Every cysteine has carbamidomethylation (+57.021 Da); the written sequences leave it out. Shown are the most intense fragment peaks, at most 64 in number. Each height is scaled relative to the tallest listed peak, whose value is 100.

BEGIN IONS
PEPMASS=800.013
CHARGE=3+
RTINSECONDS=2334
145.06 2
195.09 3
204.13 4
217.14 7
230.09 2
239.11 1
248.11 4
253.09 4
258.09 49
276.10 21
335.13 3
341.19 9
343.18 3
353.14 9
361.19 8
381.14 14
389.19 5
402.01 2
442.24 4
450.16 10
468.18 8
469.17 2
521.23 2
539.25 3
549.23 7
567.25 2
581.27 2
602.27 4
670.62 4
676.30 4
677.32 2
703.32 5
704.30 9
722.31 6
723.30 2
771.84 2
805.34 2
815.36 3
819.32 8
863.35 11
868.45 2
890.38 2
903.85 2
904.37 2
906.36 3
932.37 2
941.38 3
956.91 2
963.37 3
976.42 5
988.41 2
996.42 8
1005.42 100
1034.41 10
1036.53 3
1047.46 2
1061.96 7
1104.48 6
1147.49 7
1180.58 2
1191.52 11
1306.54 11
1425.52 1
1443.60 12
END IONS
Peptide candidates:
* GSMIPN[Ammonia-loss]GESVHDSGAICTCTHGK	likely
Observed mass: 2397.017 Da
Fragment annotation: 204.13 y2; 341.19 y3; 442.24 y4; 602.27 y5; 703.32 y6; 863.35 y7; 976.42 y8; 1047.46 y9; 1104.48 y10; 1191.52 y11; 1306.54 y12; 1443.60 y13; 722.31 y13 2+; 771.84 y14 2+; 815.36 y15 2+; 956.91 y18 2+; 1005.42 y19 2+; 1061.96 y20 2+; 145.06 b2; 276.10 b3; 389.19 b4; 996.42 y19-H2O 2+; 258.09 b3-H2O; 890.38 b18-NH3 2+; 248.11 a3; 361.19 a4; 195.09 internal HG; 239.11 internal TH; 253.09 internal HD; 381.14 internal PN[Ammonia-loss]GE

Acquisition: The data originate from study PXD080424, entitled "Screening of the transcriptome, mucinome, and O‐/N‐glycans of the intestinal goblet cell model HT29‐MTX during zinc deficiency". Organism: Homo sapiens. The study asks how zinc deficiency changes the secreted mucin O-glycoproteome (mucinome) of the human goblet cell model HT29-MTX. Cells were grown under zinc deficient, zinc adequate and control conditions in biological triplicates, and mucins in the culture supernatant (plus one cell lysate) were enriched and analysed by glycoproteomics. Protease used: trypsin. Fragment spectra were generated by HCD and measured on Orbitrap Eclipse.